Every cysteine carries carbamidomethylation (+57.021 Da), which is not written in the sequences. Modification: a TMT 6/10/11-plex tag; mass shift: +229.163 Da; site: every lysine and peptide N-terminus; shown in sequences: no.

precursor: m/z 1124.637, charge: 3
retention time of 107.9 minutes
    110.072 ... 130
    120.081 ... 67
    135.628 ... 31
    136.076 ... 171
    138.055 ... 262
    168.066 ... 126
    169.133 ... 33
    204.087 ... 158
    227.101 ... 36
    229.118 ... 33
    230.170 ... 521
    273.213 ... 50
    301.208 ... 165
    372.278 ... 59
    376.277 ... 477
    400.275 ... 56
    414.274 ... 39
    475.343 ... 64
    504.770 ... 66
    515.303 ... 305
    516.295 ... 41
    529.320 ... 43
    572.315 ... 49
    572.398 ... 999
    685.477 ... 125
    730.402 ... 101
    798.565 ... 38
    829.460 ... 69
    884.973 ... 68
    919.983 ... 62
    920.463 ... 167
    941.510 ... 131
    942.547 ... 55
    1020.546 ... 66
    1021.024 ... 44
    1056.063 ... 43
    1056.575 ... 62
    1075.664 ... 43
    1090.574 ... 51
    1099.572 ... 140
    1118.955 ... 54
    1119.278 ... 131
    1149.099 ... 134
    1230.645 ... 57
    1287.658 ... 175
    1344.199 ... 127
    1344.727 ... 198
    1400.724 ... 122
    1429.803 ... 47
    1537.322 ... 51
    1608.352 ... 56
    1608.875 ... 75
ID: AVDQSVLLMRPEAELSAASVYNLLPVK
Confidence in the match: high, 99%
Mods: only the fixed ones
Molecular formula: C146[13C]8H257N35[15N]2O44S
Intensity explained: 68%
Bonds covered: 18 of 26
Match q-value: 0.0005
Source protein: Alpha-2-macroglobulin (A2M, A0ABI7YCN6)
Position in protein: 588-614
Organism: Felis catus
Residues whose order the peaks leave open: Q4-S5, L8-E14, S16-A17
Peak labels:
572.398: y3
230.170: cleaved tag
376.277: y1
515.303: b3
1287.658: b22 2+
136.076: Y immonium
301.208: b1
1099.572: b19 2+
1149.099: b20 2+
941.510: b15 2+
1344.199: b23 2+
685.477: y4
730.402: b5
829.460: b6
884.973: b14 2+
1020.546: b17 2+
475.343: y2
372.278: a2
1230.645: b21 2+
400.275: b2
942.547: b7
1118.955: precursor-NH3 3+
1090.574: b19-H2O 2+
273.213: a1
1056.063: b18 2+
1075.664: y7
798.565: y5
227.101: internal PE

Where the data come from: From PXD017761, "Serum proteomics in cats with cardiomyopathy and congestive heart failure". Sample: Felis catus. For digestion, trypsin was used. The experiment used Q Exactive as its mass spectrometer.